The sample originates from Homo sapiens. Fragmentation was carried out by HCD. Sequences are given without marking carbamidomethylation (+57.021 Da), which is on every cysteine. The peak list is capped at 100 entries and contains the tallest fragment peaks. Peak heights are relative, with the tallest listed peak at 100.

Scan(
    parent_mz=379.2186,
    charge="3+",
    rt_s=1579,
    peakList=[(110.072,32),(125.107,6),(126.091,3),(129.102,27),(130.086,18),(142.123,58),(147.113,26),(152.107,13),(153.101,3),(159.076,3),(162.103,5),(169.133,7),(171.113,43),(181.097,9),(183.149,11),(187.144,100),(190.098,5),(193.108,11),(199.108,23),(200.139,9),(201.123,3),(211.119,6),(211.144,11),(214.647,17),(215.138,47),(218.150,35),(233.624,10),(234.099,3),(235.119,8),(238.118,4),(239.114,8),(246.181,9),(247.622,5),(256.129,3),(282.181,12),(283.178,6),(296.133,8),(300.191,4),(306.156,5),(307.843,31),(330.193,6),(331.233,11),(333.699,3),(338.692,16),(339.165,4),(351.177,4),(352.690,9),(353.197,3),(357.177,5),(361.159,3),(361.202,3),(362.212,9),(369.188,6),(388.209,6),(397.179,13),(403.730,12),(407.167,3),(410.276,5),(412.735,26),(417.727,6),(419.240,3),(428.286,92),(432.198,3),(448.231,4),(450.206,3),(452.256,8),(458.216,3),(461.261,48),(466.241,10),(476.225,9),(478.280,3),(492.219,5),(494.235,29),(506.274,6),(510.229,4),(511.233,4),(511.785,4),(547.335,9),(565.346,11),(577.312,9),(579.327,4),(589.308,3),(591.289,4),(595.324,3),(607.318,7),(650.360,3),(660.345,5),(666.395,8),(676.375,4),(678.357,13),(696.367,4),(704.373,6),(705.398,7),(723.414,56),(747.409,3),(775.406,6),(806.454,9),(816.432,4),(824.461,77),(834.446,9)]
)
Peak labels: y1 +K = 147.11 | y2 +A = 218.15 | y3 +L = 331.23 | y4 +P = 428.29 | y4++ = 214.65 | y5 +H = 565.35 | y5++ = 283.18 | y6 +T = 666.40 | y6++ = 333.70 | y7 +G = 723.41 | y7++ = 362.21 | y8 +T = 824.46 | y8++ = 412.74 | y9++ +P = 461.26 | y9+++ = 307.84 | y10++ +T = 511.79 | b2 +IT = 215.14 | y1-H2O = 129.10 | y1-NH3 = 130.09 | y2-H2O = 200.14 | y2-NH3 = 201.12 | y4-H2O = 410.28 | y7-H2O = 705.40 | y8-H2O = 806.45 | y8-H2O++ = 403.73 | a2 = 187.14 | int(TG) = 159.08 | int(TP-CO) = 171.11 | int(TP-H2O) = 181.10 | int(PL-CO) = 183.15 | int(TP) = 199.11 | int(TH-CO) = 211.12 | int(PL) = 211.14 | int(HP) = 235.12 | int(PTG-H2O) = 238.12 | int(TH) = 239.11 | int(PTG) = 256.13 | int(PLA) = 282.18 | int(GTH) = 296.13 | int(TPTG) = 357.18 | int(HPLA) = 419.24 | int(PTGTH) = 494.24 | int(PTGTHP) = 591.29 | immonium H = 110.07
Rank 1: ITPTGTHPLAK
Probability: 0.99
Chemical formula: C51H86N14O15 | Monoisotopic mass: 1134.6397 Da | Precursor error: -5.0 ppm | Cleavages seen: 10 of 10 | Source protein: Progranulin (GRN, P28799) | Residues: 179-189